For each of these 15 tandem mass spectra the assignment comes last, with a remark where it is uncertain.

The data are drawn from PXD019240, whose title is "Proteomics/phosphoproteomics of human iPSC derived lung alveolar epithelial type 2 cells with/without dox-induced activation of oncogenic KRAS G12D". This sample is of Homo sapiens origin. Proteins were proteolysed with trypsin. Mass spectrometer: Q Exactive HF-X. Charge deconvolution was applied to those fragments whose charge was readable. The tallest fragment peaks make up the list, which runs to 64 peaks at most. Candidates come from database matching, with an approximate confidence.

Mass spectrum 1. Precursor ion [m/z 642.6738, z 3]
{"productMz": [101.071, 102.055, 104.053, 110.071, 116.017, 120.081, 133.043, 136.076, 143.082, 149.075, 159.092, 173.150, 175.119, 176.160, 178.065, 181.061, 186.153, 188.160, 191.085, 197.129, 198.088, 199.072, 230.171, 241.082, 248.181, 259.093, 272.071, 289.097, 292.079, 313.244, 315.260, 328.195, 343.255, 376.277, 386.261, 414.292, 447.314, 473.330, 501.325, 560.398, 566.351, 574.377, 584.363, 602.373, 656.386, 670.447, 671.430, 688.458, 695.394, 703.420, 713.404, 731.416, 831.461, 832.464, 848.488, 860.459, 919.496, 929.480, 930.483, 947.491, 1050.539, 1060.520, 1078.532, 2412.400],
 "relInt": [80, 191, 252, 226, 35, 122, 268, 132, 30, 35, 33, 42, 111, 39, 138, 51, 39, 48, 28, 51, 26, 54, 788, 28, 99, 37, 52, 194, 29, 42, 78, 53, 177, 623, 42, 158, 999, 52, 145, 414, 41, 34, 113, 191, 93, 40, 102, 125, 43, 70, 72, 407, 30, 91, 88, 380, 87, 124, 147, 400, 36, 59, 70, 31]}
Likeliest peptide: (+229.16)-LASTEESMC(+57.02)QLAK(+229.16) - 0.99
Elemental formula: C75[13C]8H142N18[15N]2O27S2
Bonds covered: 12 of 12
Order not shown by the fragments: none
Marked peaks: {"y1 +K(+229.16)": 376.277, "y2 +A": 447.314, "y3 +L": 560.398, "y4 +Q": 688.458, "y5 +C(+57.02)": 848.488, "b1 +(+229.16)-L": 343.255, "b2 +A": 414.292, "b3 +S": 501.325, "b4 +T": 602.373, "b5 +E": 731.416, "b6 +E": 860.459, "b7 +S": 947.491, "b8 +M": 1078.532, "y4-H2O": 670.447, "y4-NH3": 671.430, "y5-NH3": 831.461, "b4-H2O": 584.363, "b5-H2O": 713.404, "b7-H2O": 929.480, "b8-H2O": 1060.520, "a1": 315.260, "a3": 473.330, "a4": 574.377, "a5": 703.420, "a6": 832.464, "a7": 919.496, "a8": 1050.539, "int EE-H2O": 241.082, "int EE": 259.093, "int C(+57.02)Q": 289.097, "int MC(+57.02)": 292.079, "imm. Q": 101.071, "imm. E": 102.055, "imm. M": 104.053, "imm. C(cam)": 133.043, "whole tag": 230.171}

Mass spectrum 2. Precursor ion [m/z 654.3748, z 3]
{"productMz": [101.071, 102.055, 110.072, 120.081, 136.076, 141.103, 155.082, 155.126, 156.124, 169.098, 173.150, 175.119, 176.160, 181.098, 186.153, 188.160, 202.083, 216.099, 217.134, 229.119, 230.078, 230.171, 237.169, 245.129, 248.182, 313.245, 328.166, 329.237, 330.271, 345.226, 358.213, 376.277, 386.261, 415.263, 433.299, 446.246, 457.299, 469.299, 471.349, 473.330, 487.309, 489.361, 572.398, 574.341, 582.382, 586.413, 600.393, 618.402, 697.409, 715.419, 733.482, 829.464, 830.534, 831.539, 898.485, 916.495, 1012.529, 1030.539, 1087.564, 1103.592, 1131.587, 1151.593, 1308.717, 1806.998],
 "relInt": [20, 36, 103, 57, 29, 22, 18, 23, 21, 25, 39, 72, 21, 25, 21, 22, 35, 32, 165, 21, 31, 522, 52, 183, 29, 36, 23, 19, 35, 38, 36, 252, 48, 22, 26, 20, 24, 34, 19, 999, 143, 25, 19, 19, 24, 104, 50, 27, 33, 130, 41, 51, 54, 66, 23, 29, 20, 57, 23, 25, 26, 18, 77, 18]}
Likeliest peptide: (+229.16)-NTPSGQDLLAYVPK(+229.16) - 0.90
Elemental formula: C83[13C]8H147N19[15N]2O26
Bonds covered: 3 of 13
Order not shown by the fragments: N1-Y11
Marked peaks: {"y1 +K(+229.16)": 376.277, "y2 +P": 473.330, "y2 2+": 237.169, "y3 +V": 572.398, "imm. Q": 101.071, "imm. Y": 136.076, "whole tag": 230.171}

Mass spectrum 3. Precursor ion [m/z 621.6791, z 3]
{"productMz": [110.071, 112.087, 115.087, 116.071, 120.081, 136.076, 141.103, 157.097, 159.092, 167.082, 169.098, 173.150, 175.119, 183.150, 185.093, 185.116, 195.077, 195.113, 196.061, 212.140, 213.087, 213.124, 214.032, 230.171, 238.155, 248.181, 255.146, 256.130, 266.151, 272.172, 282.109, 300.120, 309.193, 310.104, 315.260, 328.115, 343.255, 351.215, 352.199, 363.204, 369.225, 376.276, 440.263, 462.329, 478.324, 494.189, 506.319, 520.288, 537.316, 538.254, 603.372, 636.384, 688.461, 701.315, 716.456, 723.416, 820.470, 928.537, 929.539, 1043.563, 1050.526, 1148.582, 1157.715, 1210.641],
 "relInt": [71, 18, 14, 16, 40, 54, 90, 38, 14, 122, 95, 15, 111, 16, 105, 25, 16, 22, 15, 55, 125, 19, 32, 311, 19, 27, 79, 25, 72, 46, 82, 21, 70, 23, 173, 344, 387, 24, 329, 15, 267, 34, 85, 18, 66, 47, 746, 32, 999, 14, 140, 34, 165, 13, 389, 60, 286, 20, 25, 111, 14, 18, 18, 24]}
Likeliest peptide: (+229.16)-IYPLPDDPSVPAPPR - 0.99
Elemental formula: C84[13C]4H136N19[15N]O24
Bonds covered: 14 of 14
Order not shown by the fragments: none
Marked peaks: {"y1 +R": 175.119, "y2 +P": 272.172, "y3 +P": 369.225, "y3 2+": 185.116, "y4 +A": 440.263, "y5 +P": 537.316, "y6 +V": 636.384, "y7 +S": 723.416, "y8 +P": 820.470, "y10 +DD": 1050.526, "b1 +(+229.16)-I": 343.255, "b2 +Y": 506.319, "b3 +P": 603.372, "b4 +L": 716.456, "b6 +PD": 928.537, "b7 +D": 1043.563, "y2-NH3": 255.146, "y3-H2O": 351.215, "y3-NH3": 352.199, "y5-NH3": 520.288, "a1": 315.260, "a2": 478.324, "a4": 688.461, "int PA-CO": 141.103, "int PS-CO": 157.097, "int PS-H2O": 167.082, "int PA": 169.098, "int PS": 185.093, "int PP": 195.113, "int PD": 213.087, "int PAP": 266.151, "int DPS-H2O": 282.109, "int DPS": 300.120, "int PDD": 328.115, "int PAPP": 363.204, "int PLPDD": 538.254, "imm. R-NH3": 112.087, "imm. Y": 136.076, "whole tag": 230.171}

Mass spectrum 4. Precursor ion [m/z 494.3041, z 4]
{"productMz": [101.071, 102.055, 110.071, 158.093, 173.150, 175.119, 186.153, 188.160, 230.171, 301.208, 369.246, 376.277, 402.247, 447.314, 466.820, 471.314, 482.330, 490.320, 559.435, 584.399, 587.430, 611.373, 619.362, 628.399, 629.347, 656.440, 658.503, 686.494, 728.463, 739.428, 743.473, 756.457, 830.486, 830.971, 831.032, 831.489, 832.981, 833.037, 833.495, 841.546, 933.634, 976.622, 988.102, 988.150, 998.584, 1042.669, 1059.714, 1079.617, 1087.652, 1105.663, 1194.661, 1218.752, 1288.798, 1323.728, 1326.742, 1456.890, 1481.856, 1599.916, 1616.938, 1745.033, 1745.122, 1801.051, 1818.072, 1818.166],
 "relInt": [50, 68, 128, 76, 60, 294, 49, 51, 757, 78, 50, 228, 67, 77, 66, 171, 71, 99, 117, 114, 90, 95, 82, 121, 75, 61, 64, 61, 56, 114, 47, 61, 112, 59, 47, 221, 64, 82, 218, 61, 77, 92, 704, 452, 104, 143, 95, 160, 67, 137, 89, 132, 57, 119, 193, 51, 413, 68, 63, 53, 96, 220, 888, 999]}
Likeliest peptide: (+229.16)-RLEQLEK(+229.16)ENK(+229.16) - 0.90
Elemental formula: C78[13C]12H155N20[15N]3O25
Bonds covered: 7 of 9
Order not shown by the fragments: R1-E3
Marked peaks: {"y1 +K(+229.16)": 376.277, "y2 +N": 490.320, "y3 +E": 619.362, "y4 +K(+229.16)": 976.622, "y5 +E": 1105.663, "y6 +L": 1218.752, "b3 +(+229.16)-RLE": 628.399, "b4 +Q": 756.457, "b6 +LE": 998.584, "y5-H2O": 1087.652, "b2-NH3": 482.330, "b3-NH3": 611.373, "b4-NH3": 739.428, "a4": 728.463, "imm. Q": 101.071, "imm. E": 102.055, "whole tag": 230.171}

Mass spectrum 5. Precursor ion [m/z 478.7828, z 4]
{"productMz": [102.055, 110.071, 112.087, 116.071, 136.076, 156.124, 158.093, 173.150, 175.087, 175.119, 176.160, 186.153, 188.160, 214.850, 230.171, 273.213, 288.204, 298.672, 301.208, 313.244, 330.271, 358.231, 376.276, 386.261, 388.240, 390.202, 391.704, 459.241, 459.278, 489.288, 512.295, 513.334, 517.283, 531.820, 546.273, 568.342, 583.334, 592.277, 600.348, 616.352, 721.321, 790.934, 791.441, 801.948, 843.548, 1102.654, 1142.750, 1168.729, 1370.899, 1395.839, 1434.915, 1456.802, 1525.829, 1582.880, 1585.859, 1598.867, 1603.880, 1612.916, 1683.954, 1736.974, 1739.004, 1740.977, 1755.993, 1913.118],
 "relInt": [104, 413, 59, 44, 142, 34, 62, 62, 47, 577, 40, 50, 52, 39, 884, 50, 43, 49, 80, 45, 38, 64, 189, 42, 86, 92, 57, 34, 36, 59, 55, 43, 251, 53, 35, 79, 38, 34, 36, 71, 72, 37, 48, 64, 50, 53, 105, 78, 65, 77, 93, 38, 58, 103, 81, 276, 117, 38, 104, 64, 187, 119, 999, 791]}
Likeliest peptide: (+229.16)-ASEVEK(+229.16)YK(+229.16)DR - 0.99
Elemental formula: C76[13C]12H145N18[15N]3O25
Bonds covered: 6 of 9
Order not shown by the fragments: E5-K6, Y7-D9
Marked peaks: {"y1 +R": 175.119, "y7": 1395.839, "b1 +(+229.16)-A": 301.208, "b2 +S": 388.240, "b3 +E": 517.283, "b4 +V": 616.352, "b6 +EK(+229.16)": 1102.654, "y1-NH3": 158.093, "a1": 273.213, "a3": 489.288, "imm. E": 102.055, "imm. R-NH3": 112.087, "imm. Y": 136.076, "whole tag": 230.171}

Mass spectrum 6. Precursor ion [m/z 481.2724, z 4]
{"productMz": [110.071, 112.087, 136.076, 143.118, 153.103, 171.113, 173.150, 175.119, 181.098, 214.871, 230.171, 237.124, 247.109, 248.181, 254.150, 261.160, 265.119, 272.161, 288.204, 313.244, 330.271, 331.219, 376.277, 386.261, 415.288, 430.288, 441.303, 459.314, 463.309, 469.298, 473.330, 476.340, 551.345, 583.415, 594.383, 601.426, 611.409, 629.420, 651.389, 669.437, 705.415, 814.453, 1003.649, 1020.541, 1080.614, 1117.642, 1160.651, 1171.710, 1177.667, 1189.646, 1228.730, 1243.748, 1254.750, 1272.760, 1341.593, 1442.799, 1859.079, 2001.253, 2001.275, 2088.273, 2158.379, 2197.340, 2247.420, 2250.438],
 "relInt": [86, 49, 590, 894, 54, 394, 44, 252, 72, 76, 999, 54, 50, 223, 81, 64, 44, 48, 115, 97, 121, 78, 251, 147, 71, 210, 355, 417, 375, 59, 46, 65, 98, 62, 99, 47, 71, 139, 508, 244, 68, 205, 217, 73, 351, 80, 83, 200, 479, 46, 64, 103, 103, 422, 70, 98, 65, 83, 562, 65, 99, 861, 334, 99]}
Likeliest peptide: (+229.16)-TVAPM(+15.99)PPAQDHK(+229.16)R - 0.90
Elemental formula: C78[13C]8H142N22[15N]2O23S
Bonds covered: 6 of 12
Order not shown by the fragments: A3-M5, P7-D10, H11-K12
Marked peaks: {"y1 +R": 175.119, "y3 +HK(+229.16)": 669.437, "y7": 1080.614, "y8 +P": 1177.667, "b1 +(+229.16)-T": 331.219, "b2 +V": 430.288, "y8-NH3": 1160.651, "b10-CH4SO": 1189.646, "a3": 473.330, "imm. H": 110.071, "imm. R-NH3": 112.087, "whole tag": 230.171}

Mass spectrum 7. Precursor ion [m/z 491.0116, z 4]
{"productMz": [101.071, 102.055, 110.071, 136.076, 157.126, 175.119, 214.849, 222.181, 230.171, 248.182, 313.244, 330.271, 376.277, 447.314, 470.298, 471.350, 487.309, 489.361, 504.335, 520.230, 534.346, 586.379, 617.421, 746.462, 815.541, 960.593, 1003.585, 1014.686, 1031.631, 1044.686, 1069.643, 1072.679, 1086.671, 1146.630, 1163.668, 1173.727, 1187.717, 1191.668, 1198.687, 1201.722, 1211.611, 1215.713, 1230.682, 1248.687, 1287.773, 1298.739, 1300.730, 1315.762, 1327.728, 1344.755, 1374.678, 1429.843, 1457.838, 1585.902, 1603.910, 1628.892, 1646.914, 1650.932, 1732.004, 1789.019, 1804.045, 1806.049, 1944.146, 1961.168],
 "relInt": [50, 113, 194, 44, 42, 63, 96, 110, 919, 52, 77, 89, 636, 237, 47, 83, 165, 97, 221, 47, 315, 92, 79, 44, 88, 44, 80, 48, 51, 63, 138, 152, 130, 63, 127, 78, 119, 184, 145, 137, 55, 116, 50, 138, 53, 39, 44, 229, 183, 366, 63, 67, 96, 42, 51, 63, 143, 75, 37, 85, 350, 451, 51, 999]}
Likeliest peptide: (+229.16)-EK(+229.16)PFAC(+57.02)HLC(+57.02)GQR - 0.90
Elemental formula: C79[13C]8H139N23[15N]2O22S2
Bonds covered: 5 of 11
Order not shown by the fragments: E1-F4, H7-L8, C9-Q11
Marked peaks: {"y1 +R": 175.119, "y4 +C(+57.02)GQ": 520.230, "b4": 960.593, "b5 +A": 1031.631, "b6 +C(+57.02)": 1191.668, "a6": 1163.668, "imm. Q": 101.071, "imm. E": 102.055, "imm. H": 110.071, "whole tag": 230.171}

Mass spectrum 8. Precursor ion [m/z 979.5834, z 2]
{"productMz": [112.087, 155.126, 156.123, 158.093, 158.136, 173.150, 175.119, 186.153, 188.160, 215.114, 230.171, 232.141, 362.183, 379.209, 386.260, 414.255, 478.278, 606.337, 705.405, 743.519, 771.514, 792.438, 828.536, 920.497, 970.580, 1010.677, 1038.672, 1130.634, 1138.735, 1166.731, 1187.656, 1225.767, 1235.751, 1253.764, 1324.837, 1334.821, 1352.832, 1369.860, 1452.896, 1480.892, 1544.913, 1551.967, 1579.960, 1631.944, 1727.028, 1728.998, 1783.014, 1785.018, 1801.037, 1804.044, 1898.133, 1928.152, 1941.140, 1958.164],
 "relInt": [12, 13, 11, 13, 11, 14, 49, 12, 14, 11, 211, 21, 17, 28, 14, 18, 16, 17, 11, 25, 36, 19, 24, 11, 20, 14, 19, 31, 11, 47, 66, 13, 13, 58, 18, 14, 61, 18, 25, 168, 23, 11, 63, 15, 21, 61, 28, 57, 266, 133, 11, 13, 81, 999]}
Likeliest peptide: (+229.16)-PSK(+229.16)GPLQSVQVFGR - 0.99
Elemental formula: C83[13C]8H150N22[15N]2O23
Bonds covered: 12 of 13
Order not shown by the fragments: P5-L6
Marked peaks: {"y1 +R": 175.119, "y2 +G": 232.141, "y3 +F": 379.209, "y4 +V": 478.278, "y5 +Q": 606.337, "y6 +V": 705.405, "y7 +S": 792.438, "y8 +Q": 920.497, "y10 +PL": 1130.634, "y11 +G": 1187.656, "y12 +K(+229.16)": 1544.913, "y13 +S": 1631.944, "b2 +(+229.16)-PS": 414.255, "b3 +K(+229.16)": 771.514, "b4 +G": 828.536, "b6 +PL": 1038.672, "b7 +Q": 1166.731, "b8 +S": 1253.764, "b9 +V": 1352.832, "b10 +Q": 1480.892, "b11 +V": 1579.960, "b12 +F": 1727.028, "y1-NH3": 158.093, "y2-NH3": 215.114, "y3-NH3": 362.183, "b8-H2O": 1235.751, "b9-H2O": 1334.821, "a2": 386.260, "a3": 743.519, "a6": 1010.677, "a7": 1138.735, "a8": 1225.767, "a9": 1324.837, "a10": 1452.896, "a11": 1551.967, "p-H2O 2+": 970.580, "p": 1958.164, "imm. R-NH3": 112.087, "whole tag": 230.171}

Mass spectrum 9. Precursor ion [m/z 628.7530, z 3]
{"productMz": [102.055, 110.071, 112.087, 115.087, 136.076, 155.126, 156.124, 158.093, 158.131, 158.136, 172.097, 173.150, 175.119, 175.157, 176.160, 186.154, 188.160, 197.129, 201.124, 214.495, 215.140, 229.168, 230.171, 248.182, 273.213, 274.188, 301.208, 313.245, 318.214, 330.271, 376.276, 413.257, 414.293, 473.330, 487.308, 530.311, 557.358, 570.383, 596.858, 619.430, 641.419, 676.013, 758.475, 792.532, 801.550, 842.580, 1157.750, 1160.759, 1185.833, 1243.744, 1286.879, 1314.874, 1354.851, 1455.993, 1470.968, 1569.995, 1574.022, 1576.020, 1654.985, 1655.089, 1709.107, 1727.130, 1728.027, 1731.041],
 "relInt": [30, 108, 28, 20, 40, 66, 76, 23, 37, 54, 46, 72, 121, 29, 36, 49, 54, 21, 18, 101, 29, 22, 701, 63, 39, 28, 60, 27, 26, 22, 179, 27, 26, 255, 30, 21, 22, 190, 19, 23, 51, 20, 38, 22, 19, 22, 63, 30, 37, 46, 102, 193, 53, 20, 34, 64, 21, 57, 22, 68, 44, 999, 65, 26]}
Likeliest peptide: (+229.16)-ALK(+229.16)GK(+229.16)EPPK(+229.16) - 0.99
Elemental formula: C76[13C]16H158N16[15N]4O20
Bonds covered: 7 of 8
Order not shown by the fragments: G4-K5
Marked peaks: {"y1 +K(+229.16)": 376.276, "y2 +P": 473.330, "y3 +P": 570.383, "y6 2+ +GK(+229.16)E": 557.358, "y7 +K(+229.16)": 1470.968, "y8 2+ +L": 792.532, "b1 +(+229.16)-A": 301.208, "b2 +L": 414.293, "b5 +K(+229.16)GK(+229.16)": 1185.833, "b6 +E": 1314.874, "a1": 273.213, "a6": 1286.879, "imm. E": 102.055, "whole tag": 230.171}

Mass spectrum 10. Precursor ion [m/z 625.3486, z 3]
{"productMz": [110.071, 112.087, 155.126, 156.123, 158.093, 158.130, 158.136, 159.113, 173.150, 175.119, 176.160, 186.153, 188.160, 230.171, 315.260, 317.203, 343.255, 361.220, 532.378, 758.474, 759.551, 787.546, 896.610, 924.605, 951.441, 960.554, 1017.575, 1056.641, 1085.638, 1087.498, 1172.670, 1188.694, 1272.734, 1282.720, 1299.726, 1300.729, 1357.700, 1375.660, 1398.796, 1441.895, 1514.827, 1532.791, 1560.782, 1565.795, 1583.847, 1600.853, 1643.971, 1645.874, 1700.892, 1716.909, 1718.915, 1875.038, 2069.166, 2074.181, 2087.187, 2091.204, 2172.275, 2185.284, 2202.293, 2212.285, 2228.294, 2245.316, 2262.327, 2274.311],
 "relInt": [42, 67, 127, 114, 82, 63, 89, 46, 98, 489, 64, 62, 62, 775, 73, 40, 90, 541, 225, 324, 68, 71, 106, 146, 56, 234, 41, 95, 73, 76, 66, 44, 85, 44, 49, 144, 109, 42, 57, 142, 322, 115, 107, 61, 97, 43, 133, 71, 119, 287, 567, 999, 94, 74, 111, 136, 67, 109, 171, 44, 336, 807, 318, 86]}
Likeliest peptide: (+229.16)-LSK(+229.16)HC(+57.02)SQVDSVR - 0.99
Elemental formula: C73[13C]8H138N22[15N]2O24S
Bonds covered: 8 of 11
Order not shown by the fragments: S2-K3, C5-Q7
Marked peaks: {"y1 +R": 175.119, "y3 +SV": 361.220, "y9": 1087.498, "b1 +(+229.16)-L": 343.255, "b3 +SK(+229.16)": 787.546, "b4 +H": 924.605, "b7 +C(+57.02)SQ": 1299.726, "b8 +V": 1398.796, "b10 +DS": 1600.853, "y1-NH3": 158.093, "a1": 315.260, "a3": 759.551, "a4": 896.610, "imm. H": 110.071, "imm. R-NH3": 112.087, "whole tag": 230.171}

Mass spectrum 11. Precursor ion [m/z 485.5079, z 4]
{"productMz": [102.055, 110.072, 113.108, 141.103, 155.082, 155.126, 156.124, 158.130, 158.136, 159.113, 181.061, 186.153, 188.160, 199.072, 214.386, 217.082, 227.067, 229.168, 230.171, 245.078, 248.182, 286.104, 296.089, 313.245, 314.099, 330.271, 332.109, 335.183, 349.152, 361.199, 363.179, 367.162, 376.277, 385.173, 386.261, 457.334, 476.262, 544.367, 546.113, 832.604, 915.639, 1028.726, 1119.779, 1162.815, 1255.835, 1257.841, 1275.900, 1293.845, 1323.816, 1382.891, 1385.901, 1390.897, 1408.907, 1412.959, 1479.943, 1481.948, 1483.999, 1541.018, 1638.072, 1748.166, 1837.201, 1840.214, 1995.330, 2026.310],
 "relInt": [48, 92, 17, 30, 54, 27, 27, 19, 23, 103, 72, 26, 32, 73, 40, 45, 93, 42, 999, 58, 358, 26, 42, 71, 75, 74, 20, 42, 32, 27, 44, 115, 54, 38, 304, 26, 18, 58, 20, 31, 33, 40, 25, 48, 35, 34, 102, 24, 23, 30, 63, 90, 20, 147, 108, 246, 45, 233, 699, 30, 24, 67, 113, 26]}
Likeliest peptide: (+42.01)-M(+15.99)TTETGPDSEVK(+229.16)K(+229.16) - 0.60
Marked peaks: {"y1 +K(+229.16)": 376.277, "y3 +VK(+229.16)": 832.604, "imm. E": 102.055, "whole tag": 230.171}

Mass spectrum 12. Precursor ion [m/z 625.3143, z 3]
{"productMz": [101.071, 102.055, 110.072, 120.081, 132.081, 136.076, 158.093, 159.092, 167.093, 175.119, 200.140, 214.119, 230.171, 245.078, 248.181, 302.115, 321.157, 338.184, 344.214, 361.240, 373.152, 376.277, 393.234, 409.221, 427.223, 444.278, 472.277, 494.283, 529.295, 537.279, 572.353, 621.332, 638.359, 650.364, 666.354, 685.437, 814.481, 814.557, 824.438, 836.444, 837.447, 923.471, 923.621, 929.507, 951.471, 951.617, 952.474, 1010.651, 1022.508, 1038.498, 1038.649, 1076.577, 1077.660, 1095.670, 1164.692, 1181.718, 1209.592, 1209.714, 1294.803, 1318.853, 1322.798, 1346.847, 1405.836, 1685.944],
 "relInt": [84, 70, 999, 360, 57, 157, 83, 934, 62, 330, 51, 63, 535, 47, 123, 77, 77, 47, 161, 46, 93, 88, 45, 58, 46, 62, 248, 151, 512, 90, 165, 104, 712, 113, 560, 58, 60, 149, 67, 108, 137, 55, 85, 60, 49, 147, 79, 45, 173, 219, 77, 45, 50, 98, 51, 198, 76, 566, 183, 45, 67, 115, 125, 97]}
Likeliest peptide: (+229.16)-NQGHWADWLQAYR - 0.99
Elemental formula: C83[13C]4H121N24[15N]O22
Bonds covered: 12 of 12
Order not shown by the fragments: none
Marked peaks: {"y1 +R": 175.119, "y2 +Y": 338.184, "y3 +A": 409.221, "y4 +Q": 537.279, "y5 +L": 650.364, "y6 +W": 836.444, "y7 +D": 951.471, "y8 +A": 1022.508, "b1 +(+229.16)-N": 344.214, "b2 +Q": 472.277, "b3 +G": 529.295, "b4 +H": 666.354, "b6 +WA": 923.471, "b7 +D": 1038.498, "y1-NH3": 158.093, "y2-NH3": 321.157, "a2": 444.278, "a4": 638.359, "int DW": 302.115, "int WAD": 373.152, "imm. Q": 101.071, "imm. H": 110.072, "imm. Y": 136.076, "imm. W": 159.092, "whole tag": 230.171}

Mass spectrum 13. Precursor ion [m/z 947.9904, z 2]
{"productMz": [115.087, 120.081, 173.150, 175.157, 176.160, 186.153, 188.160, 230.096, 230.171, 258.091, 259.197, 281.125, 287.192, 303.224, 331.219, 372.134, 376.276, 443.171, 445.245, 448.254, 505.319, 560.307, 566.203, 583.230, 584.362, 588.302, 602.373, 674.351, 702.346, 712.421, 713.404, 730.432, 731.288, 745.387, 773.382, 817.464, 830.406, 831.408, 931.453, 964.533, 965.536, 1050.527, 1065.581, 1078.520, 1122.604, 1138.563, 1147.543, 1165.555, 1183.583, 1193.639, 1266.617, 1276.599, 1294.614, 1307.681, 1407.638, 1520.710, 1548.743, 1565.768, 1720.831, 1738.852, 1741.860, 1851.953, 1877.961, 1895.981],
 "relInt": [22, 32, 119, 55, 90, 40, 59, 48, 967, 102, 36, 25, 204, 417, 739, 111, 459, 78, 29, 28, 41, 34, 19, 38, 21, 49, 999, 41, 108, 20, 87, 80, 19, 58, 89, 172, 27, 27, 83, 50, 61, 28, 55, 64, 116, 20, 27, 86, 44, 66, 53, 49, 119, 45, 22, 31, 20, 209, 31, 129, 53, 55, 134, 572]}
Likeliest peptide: (+229.16)-TPC(+57.02)NAGTFSQPEK(+229.16) - 0.99
Elemental formula: C76[13C]8H133N19[15N]2O26S
Bonds covered: 11 of 12
Order not shown by the fragments: P2-C3
Marked peaks: {"y1 +K(+229.16)": 376.276, "y2 +E": 505.319, "y3 +P": 602.373, "y4 +Q": 730.432, "y5 +S": 817.464, "y6 +F": 964.533, "y7 +T": 1065.581, "y8 +G": 1122.604, "y9 +A": 1193.639, "y10 +N": 1307.681, "b1 +(+229.16)-T": 331.219, "b3 +PC(+57.02)": 588.302, "b4 +N": 702.346, "b5 +A": 773.382, "b6 +G": 830.406, "b7 +T": 931.453, "b8 +F": 1078.520, "b9 +S": 1165.555, "y3-H2O": 584.362, "y4-H2O": 712.421, "y4-NH3": 713.404, "b9-H2O": 1147.543, "a1": 303.224, "a3": 560.307, "a4": 674.351, "a5": 745.387, "a8": 1050.527, "int PC(+57.02)-CO": 230.096, "int PC(+57.02)": 258.091, "int PC(+57.02)N": 372.134, "int PC(+57.02)NA": 443.171, "imm. F": 120.081, "whole tag": 230.171, "b6 isotope": 831.408, "y6 isotope": 965.536}

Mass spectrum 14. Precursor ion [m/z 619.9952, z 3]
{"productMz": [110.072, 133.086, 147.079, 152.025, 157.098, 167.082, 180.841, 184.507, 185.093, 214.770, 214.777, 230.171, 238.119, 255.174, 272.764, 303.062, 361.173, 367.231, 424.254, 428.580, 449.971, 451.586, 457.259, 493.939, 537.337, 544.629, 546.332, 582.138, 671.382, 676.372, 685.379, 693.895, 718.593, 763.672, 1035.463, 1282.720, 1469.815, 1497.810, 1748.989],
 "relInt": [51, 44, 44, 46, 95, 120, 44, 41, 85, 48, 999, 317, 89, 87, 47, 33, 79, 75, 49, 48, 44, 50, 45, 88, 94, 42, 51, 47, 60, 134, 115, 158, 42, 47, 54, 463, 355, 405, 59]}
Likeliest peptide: (+229.16)-HGLSEK(+229.16)GDSQPSAS - 0.90
Elemental formula: C72[13C]8H130N20[15N]2O28
Bonds covered: 6 of 13
Order not shown by the fragments: S4-D8, P11-S14
Marked peaks: {"y4": 361.173, "b1 +(+229.16)-H": 367.231, "b2 +G": 424.254, "b3 +L": 537.337, "b8": 1282.720, "b9 2+ +S": 685.379, "b10 +Q": 1497.810, "b9-H2O 2+": 676.372, "a10": 1469.815, "imm. H": 110.072, "whole tag": 230.171}

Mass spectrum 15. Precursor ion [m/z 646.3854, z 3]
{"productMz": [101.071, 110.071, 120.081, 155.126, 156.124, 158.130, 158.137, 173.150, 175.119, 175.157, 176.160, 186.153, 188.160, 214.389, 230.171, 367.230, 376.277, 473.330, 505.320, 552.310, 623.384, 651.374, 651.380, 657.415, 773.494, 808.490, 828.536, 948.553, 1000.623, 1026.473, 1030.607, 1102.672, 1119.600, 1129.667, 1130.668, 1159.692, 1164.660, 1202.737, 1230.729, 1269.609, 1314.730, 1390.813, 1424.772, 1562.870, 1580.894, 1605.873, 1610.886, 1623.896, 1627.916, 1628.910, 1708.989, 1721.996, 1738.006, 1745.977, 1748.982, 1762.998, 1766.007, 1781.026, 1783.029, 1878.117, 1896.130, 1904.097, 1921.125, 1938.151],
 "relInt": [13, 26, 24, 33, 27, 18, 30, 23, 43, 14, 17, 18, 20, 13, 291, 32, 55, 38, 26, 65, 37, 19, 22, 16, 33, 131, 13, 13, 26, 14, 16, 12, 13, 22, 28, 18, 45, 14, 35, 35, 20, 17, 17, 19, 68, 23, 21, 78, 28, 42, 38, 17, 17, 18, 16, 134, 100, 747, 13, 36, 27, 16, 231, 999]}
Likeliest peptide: (+229.16)-GK(+229.16)ELNEFREK(+229.16) - 0.90
Elemental formula: C78[13C]12H148N19[15N]3O24
Bonds covered: 5 of 9
Order not shown by the fragments: G1-E3, L4-N5, F7-R8
Marked peaks: {"y1 +K(+229.16)": 376.277, "y2 +E": 505.320, "y4 +FR": 808.490, "y7 +LNE": 1164.660, "b3 +(+229.16)-GK(+229.16)E": 773.494, "b5 +LN": 1000.623, "b6 +E": 1129.667, "imm. F": 120.081, "whole tag": 230.171, "b6 isotope": 1130.668}